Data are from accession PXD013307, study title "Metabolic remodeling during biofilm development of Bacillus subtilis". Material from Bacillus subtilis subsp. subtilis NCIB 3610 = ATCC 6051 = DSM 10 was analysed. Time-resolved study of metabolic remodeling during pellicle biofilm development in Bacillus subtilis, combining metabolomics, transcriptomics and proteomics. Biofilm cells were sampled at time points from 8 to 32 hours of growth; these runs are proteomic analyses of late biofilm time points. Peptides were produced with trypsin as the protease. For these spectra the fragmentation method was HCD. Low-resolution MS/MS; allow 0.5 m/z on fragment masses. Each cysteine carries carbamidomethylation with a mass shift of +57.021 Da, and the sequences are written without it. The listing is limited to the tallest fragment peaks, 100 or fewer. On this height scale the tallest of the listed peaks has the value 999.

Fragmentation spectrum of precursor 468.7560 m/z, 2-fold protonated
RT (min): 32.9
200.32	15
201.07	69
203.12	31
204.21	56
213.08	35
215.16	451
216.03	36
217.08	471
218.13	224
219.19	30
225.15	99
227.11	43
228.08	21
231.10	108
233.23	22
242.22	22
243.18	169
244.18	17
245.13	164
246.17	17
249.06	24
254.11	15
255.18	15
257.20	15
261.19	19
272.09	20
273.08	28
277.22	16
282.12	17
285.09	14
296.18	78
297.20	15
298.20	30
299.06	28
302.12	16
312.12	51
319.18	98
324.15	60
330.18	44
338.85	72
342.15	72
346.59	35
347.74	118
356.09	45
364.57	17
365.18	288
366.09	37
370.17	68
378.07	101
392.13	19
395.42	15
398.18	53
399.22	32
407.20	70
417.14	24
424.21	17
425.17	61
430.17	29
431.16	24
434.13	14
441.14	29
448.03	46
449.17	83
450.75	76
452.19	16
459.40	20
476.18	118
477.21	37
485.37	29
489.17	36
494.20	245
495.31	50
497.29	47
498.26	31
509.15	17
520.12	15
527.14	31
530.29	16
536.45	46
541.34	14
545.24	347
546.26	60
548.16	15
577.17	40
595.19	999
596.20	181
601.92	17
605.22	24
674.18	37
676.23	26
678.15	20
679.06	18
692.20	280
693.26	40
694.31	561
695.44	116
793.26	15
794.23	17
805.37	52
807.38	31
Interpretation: ELVTEFAK - 0.99
Chemical formula: C43H69N9O14
Calculated monoisotopic mass: 935.4964 Da
Backbone bonds with an ion: 6 of 7
Protein match: Putative peptide biosynthesis protein YydG (yydG, Q45595)
Assignments: 595.19 y5+; 694.31 y6+; 215.16 a2+; 365.18 y3+; 494.20 y4+; 218.13 y2+; 596.20 y5+ isotope; 243.18 b2+; 347.74 y6++; 476.18 y4-H2O+; 695.44 y6+ isotope; 225.15 b2-H2O+; 342.15 b3+; 201.07 y2-NH3+; 425.17 b4-H2O+; 324.15 b3-H2O+; 495.31 y4+ isotope; 366.09 y3+ isotope; 807.38 y7+